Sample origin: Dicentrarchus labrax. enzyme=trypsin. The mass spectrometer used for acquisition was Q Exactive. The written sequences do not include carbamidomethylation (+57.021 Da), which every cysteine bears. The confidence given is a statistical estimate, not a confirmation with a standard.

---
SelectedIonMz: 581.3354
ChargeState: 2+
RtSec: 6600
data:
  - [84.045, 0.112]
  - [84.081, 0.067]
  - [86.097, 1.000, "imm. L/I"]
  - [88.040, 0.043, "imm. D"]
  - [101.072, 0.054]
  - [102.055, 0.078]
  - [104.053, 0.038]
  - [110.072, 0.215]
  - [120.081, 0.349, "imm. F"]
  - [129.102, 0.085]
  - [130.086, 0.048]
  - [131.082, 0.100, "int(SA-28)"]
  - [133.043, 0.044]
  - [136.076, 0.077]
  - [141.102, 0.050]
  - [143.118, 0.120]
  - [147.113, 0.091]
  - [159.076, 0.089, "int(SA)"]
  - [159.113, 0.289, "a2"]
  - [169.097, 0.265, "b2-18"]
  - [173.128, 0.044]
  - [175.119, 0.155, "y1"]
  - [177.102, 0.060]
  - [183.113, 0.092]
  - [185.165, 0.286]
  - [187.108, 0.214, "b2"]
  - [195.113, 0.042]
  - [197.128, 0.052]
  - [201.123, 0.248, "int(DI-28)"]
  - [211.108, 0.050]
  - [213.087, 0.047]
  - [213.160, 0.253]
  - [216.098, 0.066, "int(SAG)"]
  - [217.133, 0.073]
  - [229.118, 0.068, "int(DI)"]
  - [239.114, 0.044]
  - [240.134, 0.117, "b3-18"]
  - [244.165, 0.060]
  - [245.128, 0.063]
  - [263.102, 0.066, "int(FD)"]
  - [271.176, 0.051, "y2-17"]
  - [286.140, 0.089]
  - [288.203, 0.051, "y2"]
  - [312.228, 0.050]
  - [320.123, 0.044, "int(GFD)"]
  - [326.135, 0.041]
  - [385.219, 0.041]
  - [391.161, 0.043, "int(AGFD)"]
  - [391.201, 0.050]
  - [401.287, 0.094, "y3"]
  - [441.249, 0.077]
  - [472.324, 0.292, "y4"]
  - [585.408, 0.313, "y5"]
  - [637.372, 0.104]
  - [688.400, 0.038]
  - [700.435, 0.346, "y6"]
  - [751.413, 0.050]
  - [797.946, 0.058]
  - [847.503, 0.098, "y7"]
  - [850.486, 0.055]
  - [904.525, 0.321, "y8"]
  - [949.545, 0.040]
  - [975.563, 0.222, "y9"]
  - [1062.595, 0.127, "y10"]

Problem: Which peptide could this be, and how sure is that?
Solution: VSAGFDIALLR, 99%
Probable second peptide in the scan: VLVVNPVFFK/2 at m/z 581.36, with y1 at 147.113 | b2 at 213.160 | b3 at 312.228 | y3 at 441.249 | y5 at 637.372 | y6 at 751.413 | y7 at 850.486 | y8 at 949.545